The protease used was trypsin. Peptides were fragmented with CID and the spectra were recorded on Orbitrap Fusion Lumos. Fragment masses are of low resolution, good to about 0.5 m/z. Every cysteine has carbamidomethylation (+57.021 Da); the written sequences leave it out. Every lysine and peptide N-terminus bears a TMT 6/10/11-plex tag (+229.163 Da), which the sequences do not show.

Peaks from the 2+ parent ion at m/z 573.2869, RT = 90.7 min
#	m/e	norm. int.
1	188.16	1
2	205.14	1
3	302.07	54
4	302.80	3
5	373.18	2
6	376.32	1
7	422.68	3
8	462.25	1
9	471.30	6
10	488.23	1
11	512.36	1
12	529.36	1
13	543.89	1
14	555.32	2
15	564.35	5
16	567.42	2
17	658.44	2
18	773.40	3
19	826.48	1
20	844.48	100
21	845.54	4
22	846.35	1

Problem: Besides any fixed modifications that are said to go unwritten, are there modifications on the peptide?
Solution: Nope.

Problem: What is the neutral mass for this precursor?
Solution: With 1.00728 as the proton mass, (m/z − 1.00728) × 2 = 1144.559 Da.

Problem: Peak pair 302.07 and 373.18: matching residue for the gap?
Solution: Peak-to-peak difference 71.11; matches alanine (A), residue mass 71.04.

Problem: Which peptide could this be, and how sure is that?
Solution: DLAEDAPW - very strong, 99%

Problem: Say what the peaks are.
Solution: {"205.14": "y1", "302.07": "y2", "373.18": "y3", "529.36": "b3", "564.35": "parent-H2O²⁺", "773.40": "b5", "826.48": "b6-H2O", "844.48": "b6", "845.54": "b6 isotope"}